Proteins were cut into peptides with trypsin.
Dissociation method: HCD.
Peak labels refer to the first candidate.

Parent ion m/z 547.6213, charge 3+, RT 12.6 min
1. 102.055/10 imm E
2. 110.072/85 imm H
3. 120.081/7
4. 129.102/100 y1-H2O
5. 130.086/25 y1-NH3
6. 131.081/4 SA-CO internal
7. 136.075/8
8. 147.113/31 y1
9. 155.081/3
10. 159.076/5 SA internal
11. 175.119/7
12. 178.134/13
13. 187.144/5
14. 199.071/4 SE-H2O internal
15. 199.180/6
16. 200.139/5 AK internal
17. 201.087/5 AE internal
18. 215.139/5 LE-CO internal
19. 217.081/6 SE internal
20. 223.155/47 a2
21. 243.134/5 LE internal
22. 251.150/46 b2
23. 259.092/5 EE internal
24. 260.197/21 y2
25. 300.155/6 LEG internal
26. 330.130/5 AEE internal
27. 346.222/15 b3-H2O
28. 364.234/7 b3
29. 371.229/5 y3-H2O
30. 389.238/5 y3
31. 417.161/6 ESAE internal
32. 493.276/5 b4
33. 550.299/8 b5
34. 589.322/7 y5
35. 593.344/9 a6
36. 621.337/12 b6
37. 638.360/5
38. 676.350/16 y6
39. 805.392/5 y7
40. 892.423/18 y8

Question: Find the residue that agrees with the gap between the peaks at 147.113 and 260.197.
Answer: A residue mass of 113.084, that of leucine or isoleucine (L/I), matches the observed gap of 113.084.

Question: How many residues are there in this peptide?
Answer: Its length is 15 residues.

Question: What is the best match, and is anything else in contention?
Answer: HLLEGAKSESAEELK
Match probability: 99%

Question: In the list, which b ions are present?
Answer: b2, b3, b4, b5 and b6.

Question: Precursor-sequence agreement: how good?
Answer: Taking 547.6212 as the calculated m/z, the error equals +0.2 ppm.

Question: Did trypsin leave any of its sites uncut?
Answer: 1; cleavage was missed after K7.